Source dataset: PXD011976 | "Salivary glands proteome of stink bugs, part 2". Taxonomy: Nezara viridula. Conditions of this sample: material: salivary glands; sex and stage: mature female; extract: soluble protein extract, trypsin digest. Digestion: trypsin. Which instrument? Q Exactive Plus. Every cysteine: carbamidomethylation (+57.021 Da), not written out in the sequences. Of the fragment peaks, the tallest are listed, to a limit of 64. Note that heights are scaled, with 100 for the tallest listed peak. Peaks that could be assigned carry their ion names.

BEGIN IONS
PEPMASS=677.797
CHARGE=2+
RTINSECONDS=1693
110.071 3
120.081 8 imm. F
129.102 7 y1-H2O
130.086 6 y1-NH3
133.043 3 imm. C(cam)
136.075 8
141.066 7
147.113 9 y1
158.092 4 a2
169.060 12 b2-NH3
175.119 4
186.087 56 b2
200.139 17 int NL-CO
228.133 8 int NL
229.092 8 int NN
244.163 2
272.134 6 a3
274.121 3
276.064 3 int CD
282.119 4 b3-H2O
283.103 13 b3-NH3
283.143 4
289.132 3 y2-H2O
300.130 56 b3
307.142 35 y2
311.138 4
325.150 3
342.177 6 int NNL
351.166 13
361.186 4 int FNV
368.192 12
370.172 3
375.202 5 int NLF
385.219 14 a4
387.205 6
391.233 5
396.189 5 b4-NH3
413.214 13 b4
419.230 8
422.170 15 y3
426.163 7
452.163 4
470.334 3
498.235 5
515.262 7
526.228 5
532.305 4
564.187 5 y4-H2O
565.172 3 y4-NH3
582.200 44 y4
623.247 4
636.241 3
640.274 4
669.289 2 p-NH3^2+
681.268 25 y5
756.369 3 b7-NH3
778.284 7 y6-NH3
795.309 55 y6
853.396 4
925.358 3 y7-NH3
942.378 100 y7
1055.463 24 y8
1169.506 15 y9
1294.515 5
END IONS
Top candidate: ANNLFNVCDCK, probability 99%
Modified residues: only the fixed ones
Formula: C55H87N17O19S2
Calculated monoisotopic mass: 1353.5806 Da
Bonds covered: 9 of 10
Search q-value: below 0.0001
Neutral mass: 1353.579 Da